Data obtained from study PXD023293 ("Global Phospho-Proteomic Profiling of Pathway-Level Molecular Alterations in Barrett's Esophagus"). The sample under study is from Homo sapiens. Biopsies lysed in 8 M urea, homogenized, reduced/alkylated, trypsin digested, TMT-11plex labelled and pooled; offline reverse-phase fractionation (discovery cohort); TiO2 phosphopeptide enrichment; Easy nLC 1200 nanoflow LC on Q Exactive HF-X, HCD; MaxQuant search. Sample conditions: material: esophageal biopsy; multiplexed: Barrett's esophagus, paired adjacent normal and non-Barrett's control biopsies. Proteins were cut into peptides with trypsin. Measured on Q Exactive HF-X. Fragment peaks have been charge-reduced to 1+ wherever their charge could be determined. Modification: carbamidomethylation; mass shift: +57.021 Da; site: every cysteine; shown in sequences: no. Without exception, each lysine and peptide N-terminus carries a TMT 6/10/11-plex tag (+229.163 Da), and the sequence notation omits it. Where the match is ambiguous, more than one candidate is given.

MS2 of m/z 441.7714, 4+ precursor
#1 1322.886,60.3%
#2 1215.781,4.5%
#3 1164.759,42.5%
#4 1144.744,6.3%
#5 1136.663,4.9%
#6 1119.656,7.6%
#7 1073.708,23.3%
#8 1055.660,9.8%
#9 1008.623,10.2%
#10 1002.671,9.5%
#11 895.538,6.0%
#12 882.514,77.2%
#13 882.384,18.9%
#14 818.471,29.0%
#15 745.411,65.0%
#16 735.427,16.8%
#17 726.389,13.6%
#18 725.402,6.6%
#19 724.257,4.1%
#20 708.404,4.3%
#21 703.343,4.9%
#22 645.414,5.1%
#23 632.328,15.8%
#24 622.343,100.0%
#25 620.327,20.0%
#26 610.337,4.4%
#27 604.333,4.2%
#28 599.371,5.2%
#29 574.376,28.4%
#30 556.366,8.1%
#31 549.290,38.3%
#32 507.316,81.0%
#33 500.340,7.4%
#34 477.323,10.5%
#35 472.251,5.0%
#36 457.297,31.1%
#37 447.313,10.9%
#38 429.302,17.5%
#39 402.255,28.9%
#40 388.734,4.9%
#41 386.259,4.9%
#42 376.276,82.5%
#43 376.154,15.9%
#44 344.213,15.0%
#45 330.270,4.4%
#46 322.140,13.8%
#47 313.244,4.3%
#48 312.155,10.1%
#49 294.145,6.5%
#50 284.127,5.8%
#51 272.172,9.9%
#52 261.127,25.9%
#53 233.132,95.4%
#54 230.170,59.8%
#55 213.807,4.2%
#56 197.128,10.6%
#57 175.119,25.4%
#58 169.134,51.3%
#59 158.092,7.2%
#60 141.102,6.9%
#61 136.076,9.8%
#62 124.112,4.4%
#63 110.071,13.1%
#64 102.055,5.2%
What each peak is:
230.170: intact tag
376.276: y_1
402.255: b_2
477.323: y_2
500.340: AAK internal
549.290: b_3
556.366: y_3-H2O
574.376: y_3
620.327: b_4
645.414: y_4
1002.671: y_5
1055.660: b_7-CH4SO
1073.708: y_6
1119.656: b_7
1144.744: y_7
1215.781: y_8
Top candidate: TAM[Oxidation]AAAKAPTK (0.99)
Mods: oxidation on M3
Elemental formula: C69[13C]12H141N16[15N]3O21S
Backbone bonds with an ion: 9 of 10
Neutral mass: 1763.056 Da
Residues whose order the peaks leave open: T1-A2